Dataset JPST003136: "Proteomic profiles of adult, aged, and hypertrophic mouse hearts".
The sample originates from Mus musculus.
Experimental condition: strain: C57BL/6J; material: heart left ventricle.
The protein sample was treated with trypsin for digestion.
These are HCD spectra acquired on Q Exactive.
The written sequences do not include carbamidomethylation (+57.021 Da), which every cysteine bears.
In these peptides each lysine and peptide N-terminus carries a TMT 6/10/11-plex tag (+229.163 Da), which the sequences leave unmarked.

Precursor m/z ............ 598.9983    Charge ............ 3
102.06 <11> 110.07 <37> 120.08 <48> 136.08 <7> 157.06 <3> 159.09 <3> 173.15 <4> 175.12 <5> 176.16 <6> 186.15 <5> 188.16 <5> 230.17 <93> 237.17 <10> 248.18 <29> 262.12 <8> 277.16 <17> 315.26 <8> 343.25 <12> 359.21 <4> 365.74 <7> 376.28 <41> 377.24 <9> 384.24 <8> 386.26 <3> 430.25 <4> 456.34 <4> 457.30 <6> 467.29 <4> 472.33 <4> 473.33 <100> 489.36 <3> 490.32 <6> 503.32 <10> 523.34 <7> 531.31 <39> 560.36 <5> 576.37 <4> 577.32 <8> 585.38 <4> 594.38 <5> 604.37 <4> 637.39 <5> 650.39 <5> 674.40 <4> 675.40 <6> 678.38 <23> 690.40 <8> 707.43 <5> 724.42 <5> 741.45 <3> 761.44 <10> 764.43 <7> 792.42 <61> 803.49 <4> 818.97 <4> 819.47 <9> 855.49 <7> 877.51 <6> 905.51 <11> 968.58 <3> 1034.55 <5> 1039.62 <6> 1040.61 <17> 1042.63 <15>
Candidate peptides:
1) PGFFNLESSNPK	98%
Calculated monoisotopic mass: 1793.9718 Da
Precursor error: +0.7 ppm
Intensity explained: 60%
Cleavages seen: 9 of 11
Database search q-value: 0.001
Protein's organism: Mus musculus
Stretches of unproven order: P1-G2, S9-N10
Fragment annotation:
102.06 → immonium E
120.08 → immonium F
230.17 → intact tag
237.17 → y2^2
262.12 → internal FN
376.28 → y1
384.24 → b2
473.33 → y2
503.32 → a3
531.31 → b3
650.39 → a4
674.40 → y4
678.38 → b4
761.44 → y5
764.43 → a5
792.42 → b5
877.51 → a6
905.51 → b6
1034.55 → b7